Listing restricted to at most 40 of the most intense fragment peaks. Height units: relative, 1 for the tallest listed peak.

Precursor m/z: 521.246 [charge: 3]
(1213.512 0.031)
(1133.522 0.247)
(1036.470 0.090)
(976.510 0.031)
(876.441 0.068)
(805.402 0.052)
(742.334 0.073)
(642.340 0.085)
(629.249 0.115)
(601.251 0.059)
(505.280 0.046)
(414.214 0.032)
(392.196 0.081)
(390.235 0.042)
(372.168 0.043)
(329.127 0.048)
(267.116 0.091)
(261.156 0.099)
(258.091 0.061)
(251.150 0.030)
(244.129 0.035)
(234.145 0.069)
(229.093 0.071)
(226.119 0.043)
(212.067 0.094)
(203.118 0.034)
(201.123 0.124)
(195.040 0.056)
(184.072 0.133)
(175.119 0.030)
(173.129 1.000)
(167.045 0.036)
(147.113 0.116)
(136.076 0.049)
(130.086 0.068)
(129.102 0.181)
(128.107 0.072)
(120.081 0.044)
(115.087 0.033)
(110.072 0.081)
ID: SINNPC(cam)AYHIMNK
Probability: 0.99
Also possible: n/a
Modifications: carbamidomethylation on C6 | Molecular formula: C66H104N20O20S2 | Share of listed intensity explained: 76% | Bonds covered: 10 of 12 | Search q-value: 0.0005 | Termini: one end was not made by the enzyme
Assigned peaks: imm(H) (110.072); y1-H2O (129.102); y1-NH3 (130.086); imm(Y) (136.076); y1 (147.113); a2 (173.129); b2 (201.123); internal NN (229.093); y2-NH3 (244.129); internal HI (251.150); internal PC(cam) (258.091); y2 (261.156); internal PC(cam)A (329.127); internal AYH (372.168); y3 (392.196); internal YHI (414.214); y4 (505.280); internal PC(cam)AYH (629.249); y5 (642.340); internal PC(cam)AYHI (742.334); y6 (805.402); y7 (876.441); y8 (1036.470); y9 (1133.522)

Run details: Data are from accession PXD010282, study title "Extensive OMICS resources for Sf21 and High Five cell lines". Species listed for the study: Spodoptera frugiperda and Trichoplusia ni. Sample details: strain: Sf21; material: cells; extract: tryptic peptides, high pH reversed-phase prefractionated; method: MaxQuant Andromeda peak list, HCD FTMS. The protein sample was treated with trypsin for digestion. Fragment peaks have been charge-reduced to 1+ wherever their charge could be determined.